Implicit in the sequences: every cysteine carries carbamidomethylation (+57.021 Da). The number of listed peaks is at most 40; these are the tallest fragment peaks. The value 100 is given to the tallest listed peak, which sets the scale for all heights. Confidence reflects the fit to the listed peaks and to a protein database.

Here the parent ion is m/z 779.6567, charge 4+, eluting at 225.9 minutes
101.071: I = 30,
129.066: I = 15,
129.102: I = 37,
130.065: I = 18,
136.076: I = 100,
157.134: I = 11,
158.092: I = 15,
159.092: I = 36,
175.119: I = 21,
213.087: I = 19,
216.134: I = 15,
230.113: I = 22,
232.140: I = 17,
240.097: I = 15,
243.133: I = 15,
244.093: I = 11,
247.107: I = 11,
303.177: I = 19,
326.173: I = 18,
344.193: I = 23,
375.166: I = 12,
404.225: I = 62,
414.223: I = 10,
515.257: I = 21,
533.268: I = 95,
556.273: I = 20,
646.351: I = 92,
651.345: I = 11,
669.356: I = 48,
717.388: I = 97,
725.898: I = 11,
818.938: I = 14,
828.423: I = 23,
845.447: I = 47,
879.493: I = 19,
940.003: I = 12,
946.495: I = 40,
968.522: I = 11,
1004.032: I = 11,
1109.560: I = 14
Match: KSQPDLPISKIDQWLEQYTQAIETAGR, 0.99
Chemical formula: C138H219N37O45
Calculated mass: 3114.5986 Da
Protein's organism: Homo sapiens
Precursor neutral mass: 3114.598 Da
Order taken from the database: K1-S2, P4-D5, P7-I8, S9-Q13, L15-E16
Fragment assignments:
175.119 → y1
232.140 → y2
303.177 → y3
404.225 → y4
533.268 → y5
646.351 → y6
717.388 → y7
845.447 → y8
946.495 → y9
1109.560 → y10
216.134 → b2
344.193 → b3
556.273 → b5
669.356 → b6
879.493 → b8
725.898 → b13++
818.938 → b14++
940.003 → b16++
1004.032 → b17++
158.092 → y1-NH3
515.257 → y5-H2O
828.423 → y8-NH3
414.223 → y8-H2O++
651.345 → b6-H2O
326.173 → b6-H2O++
129.066 → int. AG
213.087 → int. PD
230.113 → int. TQ
243.133 → int. LE
244.093 → int. DQ
101.071 → Imm-Q
136.076 → Imm-Y
159.092 → Imm-W

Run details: The material is from Homo sapiens. The sample: material: peripheral blood mononuclear cells; treatment: untreated control; extract: nuclear proteins; method: Q Exactive LC-MS/MS. The digesting enzyme was trypsin. The method of fragmentation was HCD.